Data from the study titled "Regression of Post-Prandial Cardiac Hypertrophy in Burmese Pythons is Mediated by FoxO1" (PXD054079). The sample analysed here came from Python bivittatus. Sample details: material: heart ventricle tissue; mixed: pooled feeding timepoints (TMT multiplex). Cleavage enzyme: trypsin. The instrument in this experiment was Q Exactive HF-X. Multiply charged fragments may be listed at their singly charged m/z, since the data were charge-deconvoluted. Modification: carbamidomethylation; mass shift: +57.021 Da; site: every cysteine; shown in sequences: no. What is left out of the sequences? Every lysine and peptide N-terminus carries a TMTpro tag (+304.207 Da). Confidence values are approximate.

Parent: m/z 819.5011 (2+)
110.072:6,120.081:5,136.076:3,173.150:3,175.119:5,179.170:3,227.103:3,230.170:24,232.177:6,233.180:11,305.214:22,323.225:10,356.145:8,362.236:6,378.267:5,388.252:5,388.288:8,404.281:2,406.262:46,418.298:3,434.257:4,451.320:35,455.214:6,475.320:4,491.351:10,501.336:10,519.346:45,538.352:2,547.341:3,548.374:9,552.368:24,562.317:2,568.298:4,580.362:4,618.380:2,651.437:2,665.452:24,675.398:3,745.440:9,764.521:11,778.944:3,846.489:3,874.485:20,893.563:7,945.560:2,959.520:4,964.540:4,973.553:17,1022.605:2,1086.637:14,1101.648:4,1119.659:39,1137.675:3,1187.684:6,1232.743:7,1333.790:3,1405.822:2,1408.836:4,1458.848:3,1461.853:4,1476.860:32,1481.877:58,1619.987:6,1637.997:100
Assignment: TLPEEVLTK
Estimated probability: 99%
Other possibilities: n/a
Modified residues: only the fixed ones
Monoisotopic mass: 1636.9897 Da
Cleavages seen: 8 of 8
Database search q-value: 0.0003
Protein's organism: Python bivittatus
Order taken from the database: none
Matched peaks:
110.072:6 = ?,120.081:5 = ?,136.076:3 = ?,173.150:3 = ?,175.119:5 = ?,179.170:3 = ?,227.103:3 = int PE,230.170:24 = ?,232.177:6 = ?,233.180:11 = ?,305.214:22 = tag ion,323.225:10 = ?,356.145:8 = int PEE,362.236:6 = ?,378.267:5 = a1,388.252:5 = ?,388.288:8 = ?,404.281:2 = ?,406.262:46 = b1,418.298:3 = ?,434.257:4 = ?,451.320:35 = y1,455.214:6 = int PEEV,475.320:4 = ?,491.351:10 = a2,501.336:10 = b2-H2O,519.346:45 = b2,538.352:2 = ?,547.341:3 = ?,548.374:9 = ?,552.368:24 = y2,562.317:2 = ?,568.298:4 = int PEEVL,580.362:4 = ?,618.380:2 = ?,651.437:2 = ?,665.452:24 = y3,675.398:3 = ?,745.440:9 = b4,764.521:11 = y4,778.944:3 = ?,846.489:3 = a5,874.485:20 = b5,893.563:7 = y5,945.560:2 = a6,959.520:4 = ?,964.540:4 = ?,973.553:17 = b6,1022.605:2 = y6,1086.637:14 = b7,1101.648:4 = y7-H2O,1119.659:39 = y7,1137.675:3 = ?,1187.684:6 = b8,1232.743:7 = y8,1333.790:3 = ?,1405.822:2 = ?,1408.836:4 = ?,1458.848:3 = ?,1461.853:4 = ?,1476.860:32 = ?,1481.877:58 = ?,1619.987:6 = ?,1637.997:100 = prec